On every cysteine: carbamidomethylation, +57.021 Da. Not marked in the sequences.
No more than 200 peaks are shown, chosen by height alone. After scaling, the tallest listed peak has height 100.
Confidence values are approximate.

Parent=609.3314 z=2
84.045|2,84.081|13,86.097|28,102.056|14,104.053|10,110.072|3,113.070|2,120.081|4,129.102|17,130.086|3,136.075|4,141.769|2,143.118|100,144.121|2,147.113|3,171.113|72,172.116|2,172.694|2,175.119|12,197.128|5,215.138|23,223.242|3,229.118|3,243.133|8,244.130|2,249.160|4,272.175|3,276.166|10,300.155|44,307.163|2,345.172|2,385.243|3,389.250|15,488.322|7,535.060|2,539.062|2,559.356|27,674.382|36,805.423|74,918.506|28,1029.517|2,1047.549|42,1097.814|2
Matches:
1. AVEIMDAVLTR [99%]
Theoretical neutral mass: 1216.6486 Da
Error: -0.3 ppm
Explained intensity: 88%
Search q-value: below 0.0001
Source protein: Acetylornithine and succinylornithine aminotransferase (argD1, A0A060HL43)
Residues: 375-385
Protein's organism: Nitrososphaera viennensis
Residues whose order the peaks leave open: A1-V2
Marked peaks:
imm. E-H2O: 84.045
imm. L/I: 86.097
imm. E: 102.056
imm. M: 104.053
a2: 143.118
a2 13C: 144.121
b2: 171.113
b2 13C: 172.116
y1: 175.119
int LT-H2O: 197.128
int LT: 215.138
int VE: 229.118
int EI: 243.133
y2: 276.166
b3: 300.155
int AVLT: 385.243
y3: 389.250
y4: 488.322
y5: 559.356
y6: 674.382
y7: 805.423
y8: 918.506
y9: 1047.549

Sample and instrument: Sample from Nitrososphaera viennensis EN76. Experimental condition: strain: EN76; material: cells; treatment: copper limitation (TETA chelator); time: 13 days; extract: TRIzol protein extract. The sample was digested using trypsin. Measurements were performed with Q Exactive Plus as the instrument. Processing: isotope clusters collapsed and converted to charge 1; other peaks left as measured.